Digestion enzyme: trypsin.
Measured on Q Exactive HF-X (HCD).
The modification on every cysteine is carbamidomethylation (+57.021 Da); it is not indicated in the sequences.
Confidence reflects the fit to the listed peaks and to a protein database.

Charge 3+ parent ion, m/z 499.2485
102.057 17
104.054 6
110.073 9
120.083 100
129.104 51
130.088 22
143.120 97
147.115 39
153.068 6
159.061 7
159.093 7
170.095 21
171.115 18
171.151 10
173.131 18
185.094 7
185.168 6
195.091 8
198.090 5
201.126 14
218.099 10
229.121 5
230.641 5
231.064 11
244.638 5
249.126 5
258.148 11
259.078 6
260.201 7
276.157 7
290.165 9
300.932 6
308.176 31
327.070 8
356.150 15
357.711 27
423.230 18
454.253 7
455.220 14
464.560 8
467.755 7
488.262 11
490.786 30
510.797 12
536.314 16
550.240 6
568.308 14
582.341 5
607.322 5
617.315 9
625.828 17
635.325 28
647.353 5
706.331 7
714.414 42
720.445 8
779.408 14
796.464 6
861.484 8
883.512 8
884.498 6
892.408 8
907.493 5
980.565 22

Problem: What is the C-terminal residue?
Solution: Lysine [K].

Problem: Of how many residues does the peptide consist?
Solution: Residues: 12.

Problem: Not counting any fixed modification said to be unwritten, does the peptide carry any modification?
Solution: No modification to report.

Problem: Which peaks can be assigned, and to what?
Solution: 102.057 imm(E), 104.054 imm(M), 120.083 imm(F), 129.104 y1-H2O, 130.088 y1-NH3, 147.115 y1, 218.099 a2, 258.148 y2-H2O, 276.157 y2, 423.230 y3, 454.253 y7++, 510.797 y8++, 536.314 y4, 568.308 y9++, 617.315 y10-NH3++, 625.828 y10++, 647.353 y5-H2O, 779.408 y6, 907.493 y7

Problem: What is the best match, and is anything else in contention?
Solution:
1) NMDDLKNELFEK (prob. 0.99)

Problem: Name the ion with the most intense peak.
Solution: Ion imm(F) is the peak at m/z 120.083: the immonium ion of phenylalanine.

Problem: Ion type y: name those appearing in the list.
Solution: y1, y2, y3, y4, y6, y7, y8, y9 and y10.